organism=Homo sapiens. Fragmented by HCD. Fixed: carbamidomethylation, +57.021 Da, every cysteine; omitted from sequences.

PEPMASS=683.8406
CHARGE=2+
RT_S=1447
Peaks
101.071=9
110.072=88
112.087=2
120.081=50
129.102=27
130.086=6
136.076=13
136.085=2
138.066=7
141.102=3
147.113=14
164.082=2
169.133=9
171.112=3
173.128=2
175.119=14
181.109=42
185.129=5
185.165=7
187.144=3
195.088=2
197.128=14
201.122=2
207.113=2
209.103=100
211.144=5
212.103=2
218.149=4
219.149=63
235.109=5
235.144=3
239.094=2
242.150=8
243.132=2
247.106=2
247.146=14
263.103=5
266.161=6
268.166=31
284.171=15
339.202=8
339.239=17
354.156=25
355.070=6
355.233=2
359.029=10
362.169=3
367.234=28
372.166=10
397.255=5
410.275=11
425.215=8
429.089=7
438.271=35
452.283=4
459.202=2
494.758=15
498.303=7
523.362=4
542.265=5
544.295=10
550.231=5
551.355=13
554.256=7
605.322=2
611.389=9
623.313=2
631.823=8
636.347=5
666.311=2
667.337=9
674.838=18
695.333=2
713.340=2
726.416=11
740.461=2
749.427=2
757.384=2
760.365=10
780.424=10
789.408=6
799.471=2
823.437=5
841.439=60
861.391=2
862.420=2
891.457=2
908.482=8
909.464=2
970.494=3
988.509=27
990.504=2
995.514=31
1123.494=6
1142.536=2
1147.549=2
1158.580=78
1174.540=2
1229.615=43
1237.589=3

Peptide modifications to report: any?
No, none.

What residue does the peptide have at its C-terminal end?
Arginine (R).

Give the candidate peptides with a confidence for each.
HAYSQLLESYR 99%

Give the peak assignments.
175.119 y1 | 425.215 y3 | 554.256 y4 | 667.337 y5 | 780.424 y6 | 908.482 y7 | 995.514 y8 | 1158.580 y9 | 1229.615 y10 | 209.103 b2 | 372.166 b3 | 459.202 b4 | 891.457 y7-NH3 | 354.156 b3-H2O | 181.109 a2 | 674.838 precursor-H2O 2+ | 207.113 int AY-CO | 235.109 int AY | 242.150 int QL | 243.132 int LE | 355.233 int QLL | 101.071 Imm-Q | 110.072 Imm-H | 112.087 Imm-R-NH3 | 136.076 Imm-Y